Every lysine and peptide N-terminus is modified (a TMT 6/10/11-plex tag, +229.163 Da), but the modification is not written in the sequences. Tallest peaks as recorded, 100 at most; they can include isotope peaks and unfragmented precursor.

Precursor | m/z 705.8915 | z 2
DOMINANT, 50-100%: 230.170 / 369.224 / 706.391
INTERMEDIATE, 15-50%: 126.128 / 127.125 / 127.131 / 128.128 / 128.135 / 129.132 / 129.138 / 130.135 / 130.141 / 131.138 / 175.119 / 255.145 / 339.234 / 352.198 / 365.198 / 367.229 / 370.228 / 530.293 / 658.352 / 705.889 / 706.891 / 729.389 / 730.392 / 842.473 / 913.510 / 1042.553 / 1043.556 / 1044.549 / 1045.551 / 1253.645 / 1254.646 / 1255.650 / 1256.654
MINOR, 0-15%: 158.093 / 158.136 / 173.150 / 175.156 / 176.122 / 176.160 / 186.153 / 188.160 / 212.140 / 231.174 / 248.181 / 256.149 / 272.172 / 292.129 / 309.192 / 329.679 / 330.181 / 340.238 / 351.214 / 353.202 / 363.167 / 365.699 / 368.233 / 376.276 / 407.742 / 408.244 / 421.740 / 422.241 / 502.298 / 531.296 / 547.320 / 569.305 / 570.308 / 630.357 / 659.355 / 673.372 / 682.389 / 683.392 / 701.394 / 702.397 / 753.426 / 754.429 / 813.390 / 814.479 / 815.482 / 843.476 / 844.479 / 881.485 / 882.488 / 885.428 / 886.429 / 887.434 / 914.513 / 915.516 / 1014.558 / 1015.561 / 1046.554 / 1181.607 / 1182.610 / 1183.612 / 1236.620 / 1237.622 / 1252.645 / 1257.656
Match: HYQAIAEPPR, near certain
Modifications: only the fixed ones; Matched intensity: 73%; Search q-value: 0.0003; From protein: GH11341p (Rpn5, Q9V3Z4); Protein positions: 245-254; Taxon: Drosophila melanogaster; Order not fixed by the main ion series: none
Annotation: 369.224 y3; 230.170 intact tag; 367.229 b1; 352.198 y3-NH3; 175.119 y1; 705.889 p²⁺; 729.389 b4; 1045.551 y9 M+1; 1044.549 y9; 127.131 reporter; 129.138 reporter; 131.138 reporter; 130.141 reporter; 129.132 reporter; 658.352 b3; 370.228 y3 M+1; 130.135 reporter; 128.128 reporter; 255.145 y2-NH3; 339.234 a1; 128.135 reporter; 842.473 b5; 1043.556 b7 M+1; 127.125 reporter; 730.392 b4 M+1; 913.510 b6; 126.128 reporter; 1042.553 b7; 530.293 b2; 914.513 b6 M+1; 843.476 b5 M+1; 881.485 y8; 659.355 b3 M+1; 882.488 y8 M+1; 753.426 y7; 353.202 y3-NH3 M+1; 368.233 b1 M+1; 351.214 y3-H2O; 231.174 intact tag M+1; 1046.554 y9 M+2; 272.172 y2; 531.296 b2 M+1; 502.298 a2; 701.394 a4; 754.429 y7 M+1; 363.167 internal YQA; 569.305 y5; 682.389 y6; 814.479 a5; 1014.558 a7; 630.357 a3; 1015.561 a7 M+1; 421.740 b5²⁺; 815.482 a5 M+1; 256.149 y2-NH3 M+1; 292.129 internal YQ; 340.238 a1 M+1; 158.093 y1-NH3; 683.392 y6 M+1; 702.397 a4 M+1; 422.241 b5²⁺ M+1; 915.516 b6 M+2; 844.479 b5 M+2; 570.308 y5 M+1; 176.122 y1 M+1

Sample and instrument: Sampled organism(s): Drosophila melanogaster. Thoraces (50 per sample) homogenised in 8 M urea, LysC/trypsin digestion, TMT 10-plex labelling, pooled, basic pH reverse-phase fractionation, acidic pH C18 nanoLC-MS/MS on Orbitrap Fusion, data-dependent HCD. Conditions of this sample: run type: fraction series; strain: w1118; material: thorax (skeletal muscle), male; mixed conditions: age 1 week and 8 weeks; fraction: 13. The proteins had been digested by trypsin. Fragmentation: HCD; instrument: Orbitrap Fusion.